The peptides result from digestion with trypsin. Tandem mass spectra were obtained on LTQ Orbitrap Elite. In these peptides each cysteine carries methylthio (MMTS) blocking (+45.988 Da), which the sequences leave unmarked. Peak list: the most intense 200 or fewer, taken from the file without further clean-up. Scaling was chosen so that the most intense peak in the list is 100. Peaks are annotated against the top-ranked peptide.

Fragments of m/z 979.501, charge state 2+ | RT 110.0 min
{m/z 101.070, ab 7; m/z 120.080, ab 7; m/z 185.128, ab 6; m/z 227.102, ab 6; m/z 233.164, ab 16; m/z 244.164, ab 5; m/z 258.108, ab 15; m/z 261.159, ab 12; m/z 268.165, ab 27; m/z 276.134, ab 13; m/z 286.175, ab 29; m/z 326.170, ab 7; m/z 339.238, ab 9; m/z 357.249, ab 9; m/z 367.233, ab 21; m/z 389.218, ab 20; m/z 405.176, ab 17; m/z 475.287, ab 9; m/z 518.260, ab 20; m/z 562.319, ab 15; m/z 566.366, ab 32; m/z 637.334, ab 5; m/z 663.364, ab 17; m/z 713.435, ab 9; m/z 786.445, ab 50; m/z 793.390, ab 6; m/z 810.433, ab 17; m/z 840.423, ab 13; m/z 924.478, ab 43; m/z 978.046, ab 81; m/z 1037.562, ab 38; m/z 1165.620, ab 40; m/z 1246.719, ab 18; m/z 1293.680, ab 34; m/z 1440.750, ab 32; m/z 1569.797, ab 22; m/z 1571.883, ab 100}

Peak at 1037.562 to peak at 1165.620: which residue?
The residue matching the gap of 128.058 is glutamine (Q), residue mass 128.059.

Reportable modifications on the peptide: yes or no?
No reportable modification.

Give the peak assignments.
475.287 y4; 562.319 y5; 663.364 y6; 810.433 y7; 924.478 y8; 1037.562 y9; 1165.620 y10; 1293.680 y11; 1440.750 y12; 1569.797 y13; 261.159 b2; 389.218 b3; 518.260 b4; 793.390 b6; 840.423 y14-H2O++; 233.164 a2; 258.108 internal QE; 276.134 internal FQ; 405.176 internal FQE; 101.070 immonium Q; 120.080 immonium F

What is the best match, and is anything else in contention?
LFQEFQQLNFTSSQLK 0.99

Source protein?
SAC domain-containing protein (POCTA_138.1.T0470155, A0A8S1UP48, Paramecium octaurelia), residues 932 to 947.

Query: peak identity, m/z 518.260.
mz=518.260; ion=b4; description=the first 4 residues (LFQE), charge 1+